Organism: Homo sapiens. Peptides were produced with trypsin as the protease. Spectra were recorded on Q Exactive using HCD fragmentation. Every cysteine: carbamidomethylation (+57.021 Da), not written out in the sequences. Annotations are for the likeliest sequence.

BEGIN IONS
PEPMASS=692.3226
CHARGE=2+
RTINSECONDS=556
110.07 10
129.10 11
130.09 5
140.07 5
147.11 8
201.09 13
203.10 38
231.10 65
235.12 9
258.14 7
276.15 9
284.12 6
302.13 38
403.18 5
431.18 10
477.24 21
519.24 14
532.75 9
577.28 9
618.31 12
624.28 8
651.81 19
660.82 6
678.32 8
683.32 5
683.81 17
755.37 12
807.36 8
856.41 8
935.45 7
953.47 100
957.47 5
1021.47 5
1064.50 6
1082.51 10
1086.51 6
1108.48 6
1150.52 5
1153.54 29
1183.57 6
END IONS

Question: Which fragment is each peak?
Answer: {"y1": 147.11, "y2": 276.15, "y4": 519.24, "y5": 618.31, "y6": 755.37, "y7": 856.41, "y8": 953.47, "y8²⁺": 477.24, "y9": 1082.51, "y10": 1153.54, "y10²⁺": 577.28, "b2": 231.10, "b3": 302.13, "b4": 431.18, "b10": 1108.48, "y1-H2O": 129.10, "y1-NH3": 130.09, "y2-H2O": 258.14, "y8-H2O": 935.45, "y9-H2O": 1064.50, "y9-H2O²⁺": 532.75, "b3-H2O": 284.12, "a2": 203.10, "a4": 403.18, "parent-NH3²⁺": 683.81, "internal EA": 201.09, "internal PTHVNE": 678.32, "immonium H": 110.07}

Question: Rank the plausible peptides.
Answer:
1. TEAEPTHVNEEK, high

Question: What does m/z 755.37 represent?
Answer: m/z: 755.37 | Ion: y6 | Description: the last 6 residues (HVNEEK), charge 1+

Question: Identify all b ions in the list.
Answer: b2, b3, b4 and b10.